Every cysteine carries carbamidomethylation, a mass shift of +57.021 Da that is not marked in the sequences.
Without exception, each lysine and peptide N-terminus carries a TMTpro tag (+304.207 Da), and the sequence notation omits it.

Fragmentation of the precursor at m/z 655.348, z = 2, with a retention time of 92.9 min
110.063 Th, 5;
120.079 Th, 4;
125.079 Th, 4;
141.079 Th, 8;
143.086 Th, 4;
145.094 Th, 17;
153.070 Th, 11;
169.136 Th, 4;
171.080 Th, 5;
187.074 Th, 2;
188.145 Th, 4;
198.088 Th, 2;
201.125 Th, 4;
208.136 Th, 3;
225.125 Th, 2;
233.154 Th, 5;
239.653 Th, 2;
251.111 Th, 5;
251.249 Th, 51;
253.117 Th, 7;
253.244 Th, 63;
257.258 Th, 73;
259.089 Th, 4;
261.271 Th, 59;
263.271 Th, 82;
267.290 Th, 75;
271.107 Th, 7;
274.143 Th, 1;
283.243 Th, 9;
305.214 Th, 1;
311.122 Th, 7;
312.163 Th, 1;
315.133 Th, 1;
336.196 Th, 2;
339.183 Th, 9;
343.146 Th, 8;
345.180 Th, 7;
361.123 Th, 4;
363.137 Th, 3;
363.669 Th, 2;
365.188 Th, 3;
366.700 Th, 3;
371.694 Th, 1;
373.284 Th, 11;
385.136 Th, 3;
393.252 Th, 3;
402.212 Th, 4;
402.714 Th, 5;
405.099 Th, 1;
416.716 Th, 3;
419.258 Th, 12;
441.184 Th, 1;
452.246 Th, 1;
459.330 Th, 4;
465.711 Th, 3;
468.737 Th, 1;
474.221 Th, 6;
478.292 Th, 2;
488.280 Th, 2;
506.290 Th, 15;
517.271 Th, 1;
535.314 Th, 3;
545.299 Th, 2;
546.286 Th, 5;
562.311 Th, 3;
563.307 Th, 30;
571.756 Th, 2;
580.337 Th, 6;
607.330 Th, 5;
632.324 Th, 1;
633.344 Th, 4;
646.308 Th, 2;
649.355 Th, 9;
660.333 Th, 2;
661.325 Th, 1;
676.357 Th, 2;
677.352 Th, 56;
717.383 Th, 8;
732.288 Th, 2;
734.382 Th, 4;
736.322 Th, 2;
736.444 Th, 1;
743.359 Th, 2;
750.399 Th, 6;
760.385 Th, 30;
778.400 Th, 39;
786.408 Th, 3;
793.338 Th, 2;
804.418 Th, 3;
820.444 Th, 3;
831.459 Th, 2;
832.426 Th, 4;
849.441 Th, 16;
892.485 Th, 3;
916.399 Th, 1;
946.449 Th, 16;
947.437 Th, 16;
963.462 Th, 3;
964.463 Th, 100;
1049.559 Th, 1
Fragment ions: 964.463 (b7), 677.352 (b4), 778.400 (b5), 760.385 (b5-18), 563.307 (b3), 946.449 (b7-18), 947.437 (b7-17), 849.441 (b6), 506.290 (b2), 419.258 (b1), 649.355 (a4), 546.286 (b3-17), 233.154 (y2), 633.344 (y6), 786.408 (y8-18), 804.418 (y8), 535.314 (a3), 478.292 (a2), 488.280 (b2-18), 660.333 (b4-17), 545.299 (b3-18), 305.214 (tag ion)
Call: NSGNTADITI
Posterior probability: 99%
Modifications: only the fixed ones
Explained intensity: 35%
Bonds covered: 8 of 9
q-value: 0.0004
Neutral mass: 1308.681 Da
Order not shown by the fragments: T9-I10

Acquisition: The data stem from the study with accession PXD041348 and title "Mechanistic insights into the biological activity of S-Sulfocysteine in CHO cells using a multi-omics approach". This one is from Cricetulus griseus. Sample details: run type: fraction series; strain: CHO-K1 GS; material: cells; extract: tryptic peptides, high pH reversed-phase fraction; fraction: fraction 1. The peptides result from digestion with trypsin. Source instrument: timsTOF Pro.